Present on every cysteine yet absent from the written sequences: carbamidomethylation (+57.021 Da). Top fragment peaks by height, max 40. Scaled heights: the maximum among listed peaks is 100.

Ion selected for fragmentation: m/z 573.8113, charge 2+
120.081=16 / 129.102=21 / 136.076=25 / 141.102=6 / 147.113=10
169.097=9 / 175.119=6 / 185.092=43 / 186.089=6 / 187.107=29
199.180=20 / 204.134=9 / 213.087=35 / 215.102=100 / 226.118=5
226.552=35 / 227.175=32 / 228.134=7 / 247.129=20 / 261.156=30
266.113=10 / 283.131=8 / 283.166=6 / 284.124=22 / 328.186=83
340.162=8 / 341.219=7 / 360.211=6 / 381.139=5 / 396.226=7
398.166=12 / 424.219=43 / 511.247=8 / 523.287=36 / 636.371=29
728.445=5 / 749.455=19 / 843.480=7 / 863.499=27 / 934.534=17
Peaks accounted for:
y1+ 147.113
y2+ 204.134
y3+ 261.156
y4+ 424.219
y5+ 523.287
y6+ 636.371
y7+ 749.455
y8+ 863.499
y9+ 934.534
b2+ 213.087
b3+ 284.124
b4+ 398.166
b5+ 511.247
y1-H2O+ 129.102
y2-NH3+ 187.107
b3-H2O+ 266.113
b4-NH3+ 381.139
a2+ 185.092
PA-CO internal 141.102
PA internal 169.097
LI-CO internal 199.180
LI internal 227.175
NL internal 228.134
NLI internal 341.219
PANL internal 396.226
imm. Y 136.076
Proposed sequence: DPANLIVYGGK, almost certain, 99%
Molecular formula: C52H83N13O16
Error: -0.0 ppm
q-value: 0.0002
Protein match: Urocanate hydratase (hutU, A0ABX5QSJ1)
Location: 38-48
Protein's organism: Fervidobacterium changbaicum
Order taken from the database: D1-P2

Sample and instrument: The sample originates from Fervidobacterium changbaicum. Comparative shotgun proteomics of the thermophilic bacterium Fervidobacterium changbaicum CBS-1 grown anaerobically on chicken feather or glucose as sole carbon source. Cellular proteome and exoproteome were analysed to find enzymes involved in feather keratin degradation. Sample conditions: strain: CBS-1; genome: CP026721. Protease used: trypsin. The spectra were recorded on Orbitrap Exploris 480.